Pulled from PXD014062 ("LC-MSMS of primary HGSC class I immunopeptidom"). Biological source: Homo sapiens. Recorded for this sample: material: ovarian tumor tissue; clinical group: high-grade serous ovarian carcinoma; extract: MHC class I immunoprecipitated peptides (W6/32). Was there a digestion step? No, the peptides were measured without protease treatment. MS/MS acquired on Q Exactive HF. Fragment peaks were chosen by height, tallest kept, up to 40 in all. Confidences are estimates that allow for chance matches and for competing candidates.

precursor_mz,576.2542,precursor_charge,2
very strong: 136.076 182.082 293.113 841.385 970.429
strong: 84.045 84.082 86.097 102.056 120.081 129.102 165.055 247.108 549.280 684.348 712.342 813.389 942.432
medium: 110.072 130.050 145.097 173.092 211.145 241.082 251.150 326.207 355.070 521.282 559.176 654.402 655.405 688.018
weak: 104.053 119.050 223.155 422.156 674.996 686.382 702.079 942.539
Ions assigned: 182.08 [y1 +Y]; 549.28 [b5]; 712.34 [b6 +Y]; 841.39 [b7 +E]; 970.43 [b8 +E]; 293.11 [y2-H2O]; 422.16 [y3-H2O]; 521.28 [a5]; 684.35 [a6]; 813.39 [a7]; 942.43 [a8]; 84.05 [imm E-H2O]; 102.06 [imm E]; 120.08 [imm F]; 136.08 [imm Y]
Matches:
* GRTSFYEEY (prob. 99%)
Mods: none | Monoisotopic mass: 1150.4931 Da | Error: +0.6 ppm | Cleavages seen: 4 of 8 | Species: Homo sapiens | Observed mass: 1150.494 Da | Stretches of unproven order: G1-F5